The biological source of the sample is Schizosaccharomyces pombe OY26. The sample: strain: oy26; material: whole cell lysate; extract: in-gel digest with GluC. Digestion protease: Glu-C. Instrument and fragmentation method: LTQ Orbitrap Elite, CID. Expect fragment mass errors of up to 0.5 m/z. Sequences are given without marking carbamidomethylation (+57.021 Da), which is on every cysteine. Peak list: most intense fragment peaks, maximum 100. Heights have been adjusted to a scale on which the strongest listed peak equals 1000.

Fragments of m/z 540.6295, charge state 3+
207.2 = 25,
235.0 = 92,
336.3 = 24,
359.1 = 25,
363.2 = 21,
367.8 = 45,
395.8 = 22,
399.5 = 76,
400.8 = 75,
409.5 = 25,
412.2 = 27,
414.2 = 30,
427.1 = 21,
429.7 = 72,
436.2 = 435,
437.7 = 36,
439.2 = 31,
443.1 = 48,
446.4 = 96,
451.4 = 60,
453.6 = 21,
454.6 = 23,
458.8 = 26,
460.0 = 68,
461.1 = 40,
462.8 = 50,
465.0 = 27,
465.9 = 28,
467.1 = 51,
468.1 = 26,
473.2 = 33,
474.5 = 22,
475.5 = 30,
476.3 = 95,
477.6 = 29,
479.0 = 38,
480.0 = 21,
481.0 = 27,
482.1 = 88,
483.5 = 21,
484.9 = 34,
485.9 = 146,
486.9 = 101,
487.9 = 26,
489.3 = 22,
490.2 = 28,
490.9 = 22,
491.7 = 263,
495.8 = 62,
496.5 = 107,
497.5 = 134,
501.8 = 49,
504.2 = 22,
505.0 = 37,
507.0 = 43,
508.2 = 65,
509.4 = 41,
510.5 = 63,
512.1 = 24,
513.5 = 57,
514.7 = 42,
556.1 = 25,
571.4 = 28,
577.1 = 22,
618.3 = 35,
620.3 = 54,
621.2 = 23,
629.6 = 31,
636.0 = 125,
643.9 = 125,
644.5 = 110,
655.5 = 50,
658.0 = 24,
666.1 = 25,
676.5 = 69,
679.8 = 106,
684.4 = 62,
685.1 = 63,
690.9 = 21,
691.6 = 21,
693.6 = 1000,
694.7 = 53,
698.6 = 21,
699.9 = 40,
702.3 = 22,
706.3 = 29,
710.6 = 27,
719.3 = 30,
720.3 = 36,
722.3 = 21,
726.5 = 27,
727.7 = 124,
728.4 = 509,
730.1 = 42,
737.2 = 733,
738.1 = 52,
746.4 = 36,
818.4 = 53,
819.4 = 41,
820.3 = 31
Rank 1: AYKKKDALRPDVSE
Estimated confidence: firm, 98%
Modified residues: none
Molecular formula: C71H118N20O23
Calculated mass: 1618.8679 Da
Precursor mass error: -0.7 ppm
Matched intensity: 31%
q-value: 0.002
From protein: Probable sulfite reductase [NADPH] flavoprotein component (SPCC584.01c, Q09878)
Residues: 609-622
Precursor neutral mass: 1618.867 Da
Fragment annotation: 702.3: y6 | 363.2: b3 | 643.9: b11++ | 737.2: b13++ | 491.7: b13+++ | 235.0: y2 or b2 | 693.6: y12++ or b12++